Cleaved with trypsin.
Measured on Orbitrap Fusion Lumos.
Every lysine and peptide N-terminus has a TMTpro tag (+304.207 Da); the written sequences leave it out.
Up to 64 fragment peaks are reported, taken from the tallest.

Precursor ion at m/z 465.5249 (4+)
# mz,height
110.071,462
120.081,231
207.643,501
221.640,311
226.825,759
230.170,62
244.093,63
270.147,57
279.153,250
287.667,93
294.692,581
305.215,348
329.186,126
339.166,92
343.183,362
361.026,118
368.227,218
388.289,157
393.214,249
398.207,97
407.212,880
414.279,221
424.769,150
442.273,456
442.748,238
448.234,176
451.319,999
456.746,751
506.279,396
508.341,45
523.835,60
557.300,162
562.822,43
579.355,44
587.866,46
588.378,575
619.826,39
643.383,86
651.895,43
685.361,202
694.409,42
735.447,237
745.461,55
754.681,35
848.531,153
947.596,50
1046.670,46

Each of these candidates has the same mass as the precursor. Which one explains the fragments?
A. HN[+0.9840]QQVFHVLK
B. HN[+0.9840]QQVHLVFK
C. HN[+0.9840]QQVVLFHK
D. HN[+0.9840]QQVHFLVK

The answer is C. The number of matched b and y ions is 14 for A, 14 for B, 22 for C and 14 for D.

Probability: 0.99
Explained peaks:
* 110.071 = imm H
* 120.081 = imm F
* 221.640 = b1++
* 244.093 = internal N[+0.9840]Q
* 270.147 = b2-H2O++
* 279.153 = b2++
* 294.692 = y2++
* 305.215 = whole tag
* 343.183 = b3++
* 368.227 = y3++
* 398.207 = b4-H2O++
* 407.212 = b4++
* 414.279 = a1
* 424.769 = y4++
* 442.273 = b1
* 448.234 = b5-NH3++
* 451.319 = y1
* 456.746 = b5++
* 506.279 = b6++
* 523.835 = y6++
* 557.300 = b2
* 562.822 = b7++
* 579.355 = y7-NH3++
* 587.866 = y7++
* 588.378 = y2
* 643.383 = y8-NH3++
* 651.895 = y8++
* 685.361 = b3
* 735.447 = y3
* 848.531 = y4
* 947.596 = y5
* 1046.670 = y6